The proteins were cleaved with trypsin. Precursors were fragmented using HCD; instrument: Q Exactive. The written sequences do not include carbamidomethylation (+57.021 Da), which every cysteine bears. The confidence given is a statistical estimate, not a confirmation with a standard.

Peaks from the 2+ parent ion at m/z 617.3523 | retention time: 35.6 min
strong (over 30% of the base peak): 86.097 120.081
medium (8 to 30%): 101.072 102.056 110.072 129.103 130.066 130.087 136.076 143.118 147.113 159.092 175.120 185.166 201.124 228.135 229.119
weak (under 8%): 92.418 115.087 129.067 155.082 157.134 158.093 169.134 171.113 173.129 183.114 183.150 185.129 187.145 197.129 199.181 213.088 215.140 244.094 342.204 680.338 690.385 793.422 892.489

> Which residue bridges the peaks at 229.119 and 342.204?
The step is 113.085; leucine or isoleucine (L/I) has residue mass 113.084 and matches it.

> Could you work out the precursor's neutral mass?
The calculation (m/z − 1.00728) × 2 returns 1232.690 Da.

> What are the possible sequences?
1) DLIVINEVYR [99%]

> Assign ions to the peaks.
86.097 -> imm(L/I); 102.056 -> imm(E); 136.076 -> imm(Y); 158.093 -> y1-NH3; 175.120 -> y1; 201.124 -> a2; 228.135 -> int. IN; 229.119 -> b2; 244.094 -> int. NE; 342.204 -> b3; 680.338 -> y5; 793.422 -> y6; 892.489 -> y7

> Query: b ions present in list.
b2 and b3.